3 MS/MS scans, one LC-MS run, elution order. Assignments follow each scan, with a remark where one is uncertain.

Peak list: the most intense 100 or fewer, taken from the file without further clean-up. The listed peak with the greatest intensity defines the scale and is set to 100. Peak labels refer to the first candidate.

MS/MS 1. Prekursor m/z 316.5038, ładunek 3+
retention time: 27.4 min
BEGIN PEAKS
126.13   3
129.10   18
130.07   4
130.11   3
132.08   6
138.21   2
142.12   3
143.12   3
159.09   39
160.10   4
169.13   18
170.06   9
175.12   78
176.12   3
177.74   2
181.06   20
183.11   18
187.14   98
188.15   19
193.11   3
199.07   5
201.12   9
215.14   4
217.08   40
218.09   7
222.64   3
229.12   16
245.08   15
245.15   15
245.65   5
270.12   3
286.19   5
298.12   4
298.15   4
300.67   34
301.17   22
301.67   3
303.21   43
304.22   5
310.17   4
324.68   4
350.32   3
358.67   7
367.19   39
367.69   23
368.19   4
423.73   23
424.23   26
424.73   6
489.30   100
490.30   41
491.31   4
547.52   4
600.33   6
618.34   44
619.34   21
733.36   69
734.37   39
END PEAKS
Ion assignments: 175.12 -> y1 +R; 303.21 -> y2 +K; 489.30 -> y3 +W; 245.15 -> y3++; 618.34 -> y4 +E; 733.36 -> y5 +D; 367.19 -> y5++; 423.73 -> y6++ +L; 215.14 -> b2 +TL; 286.19 -> y2-NH3; 600.33 -> y4-H2O; 300.67 -> y4-H2O++; 358.67 -> y5-NH3++; 187.14 -> a2; 201.12 -> internal-LD-CO; 217.08 -> internal-DE-CO; 229.12 -> internal-LD; 245.08 -> internal-DE; 159.09 -> Imm-W; 160.10 -> Imm-W 13C; 176.12 -> y1 13C; 188.15 -> a2 13C; 218.09 -> internal-DE-CO 13C; 245.65 -> y3++ 13C; 301.17 -> y4-H2O++ 13C; 301.67 -> y4-H2O++ 13C2; 304.22 -> y2 13C; 367.69 -> y5++ 13C; 368.19 -> y5++ 13C2; 490.30 -> y3 13C; 491.31 -> y3 13C2; 619.34 -> y4 13C; 734.37 -> y5 13C
Suggested sequence: TLDEWKR, probability 0.99

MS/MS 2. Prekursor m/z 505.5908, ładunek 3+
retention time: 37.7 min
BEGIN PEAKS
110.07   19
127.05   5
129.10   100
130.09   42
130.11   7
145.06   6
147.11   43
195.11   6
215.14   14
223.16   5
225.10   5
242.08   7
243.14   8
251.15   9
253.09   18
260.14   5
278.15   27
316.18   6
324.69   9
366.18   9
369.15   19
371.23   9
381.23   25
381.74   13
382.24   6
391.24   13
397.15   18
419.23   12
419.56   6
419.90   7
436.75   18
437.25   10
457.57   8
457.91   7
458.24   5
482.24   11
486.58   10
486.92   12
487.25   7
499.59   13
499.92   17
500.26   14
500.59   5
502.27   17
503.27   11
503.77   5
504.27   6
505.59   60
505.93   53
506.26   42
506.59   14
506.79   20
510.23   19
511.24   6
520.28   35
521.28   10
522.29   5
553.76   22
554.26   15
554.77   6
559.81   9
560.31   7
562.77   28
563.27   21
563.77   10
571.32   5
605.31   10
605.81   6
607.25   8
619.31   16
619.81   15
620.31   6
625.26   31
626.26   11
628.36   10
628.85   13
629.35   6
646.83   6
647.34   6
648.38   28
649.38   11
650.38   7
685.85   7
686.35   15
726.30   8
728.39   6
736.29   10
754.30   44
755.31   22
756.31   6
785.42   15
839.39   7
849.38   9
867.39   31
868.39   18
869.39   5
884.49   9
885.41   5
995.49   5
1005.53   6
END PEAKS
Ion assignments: 147.11 -> y1 +K; 278.15 -> y2 +M; 391.24 -> y3 +I; 520.28 -> y4 +E; 648.38 -> y5 +K; 324.69 -> y5++; 381.23 -> y6++ +L; 1005.53 -> y8 +DQ(+0.98); 559.81 -> y9++ +L; 419.23 -> y10+++ +H; 685.85 -> y11++ +D; 457.57 -> y11+++; 486.58 -> y12+++ +S; 145.06 -> b2 +GS; 397.15 -> b4 +DH; 510.23 -> b5 +L; 625.26 -> b6 +D; 754.30 -> b7 +Q(+0.98); 867.39 -> b8 +L; 995.49 -> b9 +K; 562.77 -> b10++ +E; 619.31 -> b11++ +I; 129.10 -> y1-H2O; 130.09 -> y1-NH3; 260.14 -> y2-H2O; 502.27 -> y4-H2O; 316.18 -> y5-NH3++; 436.75 -> y7-H2O++; 127.05 -> b2-H2O; 242.08 -> b3-H2O; 607.25 -> b6-H2O; 736.29 -> b7-H2O; 849.38 -> b8-H2O; 553.76 -> b10-H2O++; 369.15 -> a4; 482.24 -> a5; 726.30 -> a7; 839.39 -> a8; 499.59 -> p-H2O+++; 505.59 -> p+++; 215.14 -> internal-Q(+0.98)L-CO; 223.16 -> internal-HL-CO; 225.10 -> internal-DH-CO; 243.14 -> internal-Q(+0.98)L; 251.15 -> internal-HL; 253.09 -> internal-DH; 366.18 -> internal-DHL; 371.23 -> internal-Q(+0.98)LK; 110.07 -> Imm-H; 130.11 -> y1-H2O 13C; 381.74 -> y6++ 13C; 382.24 -> y6++ 13C2; 419.56 -> y10+++ 13C; 419.90 -> y10+++ 13C2; 437.25 -> y7-H2O++ 13C; 457.91 -> y11+++ 13C; 458.24 -> y11+++ 13C2; 486.92 -> y12+++ 13C; 487.25 -> y12+++ 13C2; 499.92 -> p-H2O+++ 13C; 500.26 -> p-H2O+++ 13C2; 500.59 -> p-H2O+++ 13C3; 503.27 -> y4-H2O 13C; 505.93 -> p+++ 13C; 506.26 -> p+++ 13C2; 506.59 -> p+++ 13C3; 511.24 -> b5 13C; 521.28 -> y4 13C; 522.29 -> y4 13C2; 554.26 -> b10-H2O++ 13C; 554.77 -> b10-H2O++ 13C2; 560.31 -> y9++ 13C; 563.27 -> b10++ 13C; 563.77 -> b10++ 13C2; 619.81 -> b11++ 13C; 620.31 -> b11++ 13C2; 626.26 -> b6 13C; 649.38 -> y5 13C; 650.38 -> y5 13C2; 755.31 -> b7 13C; 756.31 -> b7 13C2; 868.39 -> b8 13C; 869.39 -> b8 13C2
Suggested sequence: GSDHLDQ(+0.98)LKEIMK, probability 0.99

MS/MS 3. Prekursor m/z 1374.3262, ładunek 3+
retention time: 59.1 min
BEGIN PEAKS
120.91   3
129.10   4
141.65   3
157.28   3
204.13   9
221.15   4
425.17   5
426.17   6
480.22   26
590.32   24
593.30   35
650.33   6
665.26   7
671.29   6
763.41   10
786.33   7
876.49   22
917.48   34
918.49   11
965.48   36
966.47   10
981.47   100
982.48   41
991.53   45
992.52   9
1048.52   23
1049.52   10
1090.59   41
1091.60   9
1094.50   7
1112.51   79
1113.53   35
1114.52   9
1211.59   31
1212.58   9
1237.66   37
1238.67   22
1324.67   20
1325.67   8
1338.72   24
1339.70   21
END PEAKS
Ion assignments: 204.13 -> y2 +GK; 590.32 -> y6; 981.47 -> y9 +PFM(+15.99); 1112.51 -> y10 +M; 1211.59 -> y11 +V; 1324.67 -> y12 +L; 480.22 -> b4; 593.30 -> b5 +I; 650.33 -> b6 +G; 763.41 -> b7 +L; 876.49 -> b8 +L; 991.53 -> b9 +D; 1090.59 -> b10 +V; 1237.66 -> b11 +F; 1338.72 -> b12 +T; 129.10 -> y1-H2O; 917.48 -> y9-CH4SO; 1048.52 -> y10-CH4SO; 1094.50 -> y10-H2O; 1212.58 -> y21-H2O++; 426.17 -> internal-DFY; 665.26 -> internal-PFM(+15.99)GTD; 671.29 -> internal-PDETLD; 918.49 -> y9-CH4SO 13C; 982.48 -> y9 13C; 1049.52 -> y10-CH4SO 13C; 1091.60 -> b10 13C; 1238.67 -> b11 13C; 1325.67 -> y12 13C
Suggested sequence: HENVIGLLDVFTPDETLDDFTDFYLVMPFM(+15.99)GTDLGK, probability 0.60; alternatively HENVIGLLDVFTPDETLDDFTDFYLVM(+15.99)PFMGTDLGK, probability 0.30
Positional isomers that this scan does not fully resolve.

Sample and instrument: The analysed material came from Homo sapiens. Proteins were cut into peptides with trypsin. Precursor fragmentation: HCD.